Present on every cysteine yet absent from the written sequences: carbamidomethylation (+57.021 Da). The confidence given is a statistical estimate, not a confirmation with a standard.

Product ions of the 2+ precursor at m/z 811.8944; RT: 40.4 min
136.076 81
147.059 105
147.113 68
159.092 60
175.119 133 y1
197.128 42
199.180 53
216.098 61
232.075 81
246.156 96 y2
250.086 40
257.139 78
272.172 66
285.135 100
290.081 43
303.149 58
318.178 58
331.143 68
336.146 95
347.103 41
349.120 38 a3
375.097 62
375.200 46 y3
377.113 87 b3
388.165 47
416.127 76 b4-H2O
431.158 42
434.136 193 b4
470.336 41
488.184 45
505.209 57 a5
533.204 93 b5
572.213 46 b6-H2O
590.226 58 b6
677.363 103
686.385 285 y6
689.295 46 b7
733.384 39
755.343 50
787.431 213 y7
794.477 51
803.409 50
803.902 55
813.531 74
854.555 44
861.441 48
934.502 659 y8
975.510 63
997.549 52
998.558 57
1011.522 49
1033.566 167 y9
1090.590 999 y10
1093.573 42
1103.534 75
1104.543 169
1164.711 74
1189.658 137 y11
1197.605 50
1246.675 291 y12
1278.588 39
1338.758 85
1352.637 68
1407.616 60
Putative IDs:
1. [+43.0058]-SDMGVGVFTPTIEAR	moderate, 80%
2. none of these	very weak, 20%
Observed mass: 1621.774 Da

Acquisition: Taxon: Homo sapiens. Experimental condition: strain: HEK-293T; material: cells; genotype: Flag empty vector; treatment: anti-Flag immunoprecipitation; time: 48 h after transfection; extract: Flag M2-agarose pull-down, SDS-PAGE. Protease: trypsin. Fragmentation by HCD; spectra measured on Orbitrap Fusion Lumos.